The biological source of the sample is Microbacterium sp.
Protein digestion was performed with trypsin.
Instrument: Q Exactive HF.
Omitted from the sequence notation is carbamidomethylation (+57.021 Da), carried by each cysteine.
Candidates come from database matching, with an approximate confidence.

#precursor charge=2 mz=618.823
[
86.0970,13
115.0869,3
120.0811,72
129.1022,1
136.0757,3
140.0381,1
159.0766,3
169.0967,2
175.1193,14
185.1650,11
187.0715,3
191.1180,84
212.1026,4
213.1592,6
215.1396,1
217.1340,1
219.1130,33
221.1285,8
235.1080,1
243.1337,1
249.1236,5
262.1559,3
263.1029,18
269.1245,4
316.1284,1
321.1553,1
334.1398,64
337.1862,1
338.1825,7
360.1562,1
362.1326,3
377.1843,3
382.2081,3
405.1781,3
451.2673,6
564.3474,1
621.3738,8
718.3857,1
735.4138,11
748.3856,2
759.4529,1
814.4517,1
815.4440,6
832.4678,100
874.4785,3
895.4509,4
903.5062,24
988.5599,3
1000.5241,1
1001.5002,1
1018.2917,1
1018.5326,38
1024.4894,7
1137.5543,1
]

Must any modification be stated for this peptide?
Negative.

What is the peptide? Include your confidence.
AFDAPNGLLYR
Reliability: secure

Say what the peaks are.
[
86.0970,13 imm(L/I)
115.0869,3 ?
120.0811,72 imm(F)
129.1022,1 ?
136.0757,3 imm(Y)
140.0381,1 ?
159.0766,3 int(DA-CO)
169.0967,2 int(AP)
175.1193,14 y1
185.1650,11 ?
187.0715,3 int(DA)
191.1180,84 a2
212.1026,4 int(PN)
213.1592,6 ?
215.1396,1 ?
217.1340,1 ?
219.1130,33 b2
221.1285,8 ?
235.1080,1 int(FD-CO)
243.1337,1 ?
249.1236,5 ?
262.1559,3 ?
263.1029,18 int(FD)
269.1245,4 int(PNG)
316.1284,1 b3-H2O
321.1553,1 y2-NH3
334.1398,64 b3
337.1862,1 ?
338.1825,7 y2
360.1562,1 ?
362.1326,3 ?
377.1843,3 a4
382.2081,3 int(PNGL)
405.1781,3 b4
451.2673,6 y3
564.3474,1 y4
621.3738,8 y5
718.3857,1 y6-NH3
735.4138,11 y6
748.3856,2 ?
759.4529,1 ?
814.4517,1 ?
815.4440,6 y7-NH3
832.4678,100 y7
874.4785,3 ?
895.4509,4 ?
903.5062,24 y8
988.5599,3 ?
1000.5241,1 y9-H2O
1001.5002,1 y9-NH3
1018.2917,1 ?
1018.5326,38 y9
1024.4894,7 ?
1137.5543,1 ?
]

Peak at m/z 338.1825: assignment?
m/z 338.1825 is y2: the last 2 residues (YR), charge 1+.